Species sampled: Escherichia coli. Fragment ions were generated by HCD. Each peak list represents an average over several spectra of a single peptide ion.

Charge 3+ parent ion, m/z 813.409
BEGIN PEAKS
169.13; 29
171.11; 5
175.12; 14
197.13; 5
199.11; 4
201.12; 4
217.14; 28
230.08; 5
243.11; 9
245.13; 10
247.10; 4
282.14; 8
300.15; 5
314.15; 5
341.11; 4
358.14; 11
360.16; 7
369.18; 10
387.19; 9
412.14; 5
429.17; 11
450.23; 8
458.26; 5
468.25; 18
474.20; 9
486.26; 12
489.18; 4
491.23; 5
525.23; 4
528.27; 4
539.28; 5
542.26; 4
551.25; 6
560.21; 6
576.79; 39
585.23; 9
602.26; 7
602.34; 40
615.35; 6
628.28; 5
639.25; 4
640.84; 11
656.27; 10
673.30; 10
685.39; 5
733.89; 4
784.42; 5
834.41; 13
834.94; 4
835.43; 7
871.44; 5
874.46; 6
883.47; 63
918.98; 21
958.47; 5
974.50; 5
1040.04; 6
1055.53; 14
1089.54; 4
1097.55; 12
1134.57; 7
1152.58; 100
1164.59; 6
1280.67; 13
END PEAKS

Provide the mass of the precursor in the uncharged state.
The m/z less the proton mass (1.00728), all multiplied by 3, is 2437.205 Da.

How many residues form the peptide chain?
Residues: 23.

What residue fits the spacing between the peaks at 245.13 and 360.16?
Spacing 115.03 -> aspartate (D), residue mass 115.03.

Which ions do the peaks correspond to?
y1 = 175.12; y5 = 602.34; y8 = 871.44; y9 = 958.47; y10 = 1055.53; y10^2 = 528.27; y11 = 1152.58; y11^2 = 576.79; y12 = 1280.67; y12^2 = 640.84; y14^2 = 733.89; y16^2 = 834.94; y17^2 = 883.47; y18^2 = 918.98; y20^2 = 1040.04; y21^2 = 1097.55; b2 = 245.13; b3 = 360.16; b4 = 474.20; b5 = 602.26; b6 = 673.30; y11-18 = 1134.57; y17-18^2 = 874.46; y19-17^2 = 974.50; b5-17 = 585.23; b6-17 = 656.27; a2 = 217.14; internal-PT-28 = 171.11; internal-PT = 199.11; internal-DN = 230.08; internal-NQ = 243.11; internal-PPS = 282.14; internal-PTT = 300.15; internal-NQA = 314.15; internal-DNQ = 358.14; internal-PTTS = 387.19; internal-DNQA = 429.17; internal-PTTSV = 486.26; internal-MDNQ = 489.18; internal-PPSGPN(deam) = 551.25; y16^2 13C = 835.43

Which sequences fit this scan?
LMDNQAPTTSVKPPSGPN(deam)GAWLR
Chance of being right: 99%

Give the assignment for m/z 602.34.
m/z 602.34 is y5: the last 5 residues (GAWLR), charge 1+.